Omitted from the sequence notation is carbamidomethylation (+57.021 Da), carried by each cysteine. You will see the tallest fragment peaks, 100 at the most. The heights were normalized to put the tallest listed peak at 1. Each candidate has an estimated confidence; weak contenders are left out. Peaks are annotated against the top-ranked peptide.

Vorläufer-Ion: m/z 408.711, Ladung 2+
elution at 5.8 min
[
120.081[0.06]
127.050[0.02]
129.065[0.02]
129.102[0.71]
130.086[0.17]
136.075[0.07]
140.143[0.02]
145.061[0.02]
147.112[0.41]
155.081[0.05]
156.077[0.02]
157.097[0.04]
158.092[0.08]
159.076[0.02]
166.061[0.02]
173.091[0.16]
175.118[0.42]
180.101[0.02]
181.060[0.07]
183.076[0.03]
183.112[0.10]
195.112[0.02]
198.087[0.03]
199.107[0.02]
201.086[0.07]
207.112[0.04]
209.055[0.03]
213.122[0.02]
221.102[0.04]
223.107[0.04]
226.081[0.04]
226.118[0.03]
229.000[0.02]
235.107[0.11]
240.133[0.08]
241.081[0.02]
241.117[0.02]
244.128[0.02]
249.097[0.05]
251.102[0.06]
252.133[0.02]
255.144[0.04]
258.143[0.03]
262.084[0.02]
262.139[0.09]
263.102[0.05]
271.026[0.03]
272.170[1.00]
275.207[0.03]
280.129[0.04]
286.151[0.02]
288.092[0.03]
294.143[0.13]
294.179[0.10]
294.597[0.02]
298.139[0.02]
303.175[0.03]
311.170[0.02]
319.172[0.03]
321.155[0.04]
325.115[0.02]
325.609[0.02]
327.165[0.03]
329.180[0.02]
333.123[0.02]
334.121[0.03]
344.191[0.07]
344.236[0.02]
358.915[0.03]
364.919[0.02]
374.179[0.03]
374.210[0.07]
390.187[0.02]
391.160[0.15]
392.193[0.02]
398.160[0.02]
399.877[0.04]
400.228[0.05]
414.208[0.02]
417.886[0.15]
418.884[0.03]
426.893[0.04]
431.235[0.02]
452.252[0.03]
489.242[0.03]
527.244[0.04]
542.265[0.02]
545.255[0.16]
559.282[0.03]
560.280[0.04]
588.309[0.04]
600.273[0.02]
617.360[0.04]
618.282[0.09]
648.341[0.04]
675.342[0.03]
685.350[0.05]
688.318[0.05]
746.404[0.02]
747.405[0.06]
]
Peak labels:
175.118 → y1
272.170 → y2
559.282 → y5
688.318 → y6
258.143 → b2
329.180 → b3
545.255 → b5
158.092 → y1-NH3
255.144 → y2-NH3
240.133 → b2-H2O
241.117 → b2-NH3
311.170 → b3-H2O
527.244 → b5-H2O
Peptide call: KEATDPR
P(correct): 95%
Next best: none
Modified residues: none | Monoisotopic mass: 815.4137 Da | Intensity explained: 29% | Backbone bonds with an ion: 5 of 6 | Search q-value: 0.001 | Protein: F-actin-capping protein subunit alpha-2 (Capza2, P47754)

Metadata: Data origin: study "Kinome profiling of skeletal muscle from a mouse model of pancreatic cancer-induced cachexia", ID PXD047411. This one is from Mus musculus. Protease: trypsin. The fragmentation method was HCD, and the measurements were made on Q Exactive HF.